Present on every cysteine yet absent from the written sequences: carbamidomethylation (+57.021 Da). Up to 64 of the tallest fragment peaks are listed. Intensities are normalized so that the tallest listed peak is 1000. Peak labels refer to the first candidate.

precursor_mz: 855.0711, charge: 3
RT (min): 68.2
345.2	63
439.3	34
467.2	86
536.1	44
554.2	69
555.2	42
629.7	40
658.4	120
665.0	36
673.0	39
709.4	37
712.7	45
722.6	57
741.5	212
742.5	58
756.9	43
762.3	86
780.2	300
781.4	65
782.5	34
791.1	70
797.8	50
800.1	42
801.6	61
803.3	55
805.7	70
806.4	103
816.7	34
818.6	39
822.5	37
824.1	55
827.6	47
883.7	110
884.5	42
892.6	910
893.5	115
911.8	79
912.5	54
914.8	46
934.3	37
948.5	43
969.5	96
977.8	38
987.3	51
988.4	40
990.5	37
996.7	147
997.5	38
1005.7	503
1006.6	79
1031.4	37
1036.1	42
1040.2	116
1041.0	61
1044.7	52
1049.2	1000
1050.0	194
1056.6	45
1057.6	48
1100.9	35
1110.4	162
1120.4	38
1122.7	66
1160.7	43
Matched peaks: 345.2 [y(3)] | 467.2 [b(4)] | 554.2 [b(5)] | 629.7 [y(12)^2] | 658.4 [y(13)^2] | 741.5 [y(7)] | 742.5 [y(7) isotope] | 762.3 [b(7)-H2O] | 780.2 [b(7) or y(15)^2] | 797.8 [b(15)^2] | 892.6 [y(17)^2] | 969.5 [y(9)] | 996.7 [y(19)-H2O^2] | 1005.7 [y(19)^2] | 1040.2 [y(20)-H2O^2] | 1049.2 [y(20)^2] | 1056.6 [y(10)] | 1110.4 [b(21)^2] | 1120.4 [b(10)] | 1122.7 [y(21)^2]
Best candidate: GVYFSPEPQDQGN(+0.98)SSNNPSVITPK - 0.70; else GVYFSPEPQ(+0.98)DQGNSSNNPSVITPK - 0.10; else GVYFSPEPQDQGNSSN(+0.98)NPSVITPK - 0.05
Same sequence; the site is what is uncertain.
Source protein: DUF31 domain-containing protein (mhp367, Q600T7)
Observed mass: 2562.191 Da

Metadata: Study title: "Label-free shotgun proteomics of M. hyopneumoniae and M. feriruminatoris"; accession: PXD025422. Species in the dataset: Mesomycoplasma hyopneumoniae 232 and Mycoplasma feriruminatoris. Experimental condition: strain: 232; material: cells; medium: Hayflick medium without glucose with 0.5% sodium pyruvate; time: 48 h growth. Enzyme: trypsin. Acquisition: CID on LTQ Orbitrap Velos. Expect fragment mass errors of up to 0.5 m/z.